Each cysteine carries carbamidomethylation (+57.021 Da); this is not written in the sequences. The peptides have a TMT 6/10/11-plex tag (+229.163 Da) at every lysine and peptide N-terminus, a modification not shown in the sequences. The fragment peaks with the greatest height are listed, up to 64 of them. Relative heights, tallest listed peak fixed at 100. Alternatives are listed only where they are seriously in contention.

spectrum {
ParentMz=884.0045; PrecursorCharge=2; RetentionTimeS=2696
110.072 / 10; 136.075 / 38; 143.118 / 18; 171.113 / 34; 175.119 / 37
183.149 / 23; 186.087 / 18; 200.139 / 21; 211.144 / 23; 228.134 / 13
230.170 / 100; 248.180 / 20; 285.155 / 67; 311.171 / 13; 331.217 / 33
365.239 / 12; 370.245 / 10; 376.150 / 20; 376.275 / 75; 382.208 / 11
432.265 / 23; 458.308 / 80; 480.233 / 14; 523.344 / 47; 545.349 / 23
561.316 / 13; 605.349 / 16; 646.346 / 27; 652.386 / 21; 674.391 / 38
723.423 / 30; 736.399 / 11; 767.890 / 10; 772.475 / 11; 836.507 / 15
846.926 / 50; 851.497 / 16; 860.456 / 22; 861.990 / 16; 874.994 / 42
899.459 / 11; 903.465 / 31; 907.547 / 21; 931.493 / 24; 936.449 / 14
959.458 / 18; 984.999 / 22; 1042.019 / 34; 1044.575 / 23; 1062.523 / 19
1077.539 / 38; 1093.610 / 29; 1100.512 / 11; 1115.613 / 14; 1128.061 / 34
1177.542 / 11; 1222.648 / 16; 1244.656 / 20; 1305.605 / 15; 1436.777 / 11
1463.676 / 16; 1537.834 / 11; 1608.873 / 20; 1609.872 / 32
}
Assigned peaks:
| m/z | ion |
|---|---|
| 230.170 | whole tag |
| 331.217 | b1 |
| 376.275 | y1 |
| 432.265 | b2 |
| 523.344 | y2 |
| 545.349 | b3 |
| 652.386 | y3 |
| 674.391 | b4 |
| 723.423 | y4 |
| 836.507 | y5 |
| 860.456 | b6 |
| 874.994 | prec-H2O²⁺ |
| 907.547 | y6 |
| 931.493 | b7 |
| 1044.575 | b8 |
| 1093.610 | y8 |
| 1115.613 | b9 |
| 1222.648 | y9 |
| 1244.656 | b10 |
| 1436.777 | y11 |
Candidate: TTLEGEALAEFK
Certainty: 0.99
Competing matches: none
Formula: C74[13C]8H133N15[15N]2O25 | Mass error: +4.3 ppm | Cleavages seen: 10 of 11 | Source protein: C4-dicarboxylate ABC transporter substrate-binding protein (DQK91_04470, A0A6P1ZK02) | Position in protein: 299-310 | Protein's organism: Oceanidesulfovibrio marinus | Observed mass: 1765.994 Da | Specificity: one end was not made by the enzyme | Residues the ladder does not order: G5-E6

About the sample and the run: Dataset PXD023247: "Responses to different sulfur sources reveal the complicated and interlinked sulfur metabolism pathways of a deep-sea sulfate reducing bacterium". The sample analysed here came from Oceanidesulfovibrio marinus. Protease used: trypsin. The fragmentation method was HCD, and the measurements were made on Q Exactive Plus.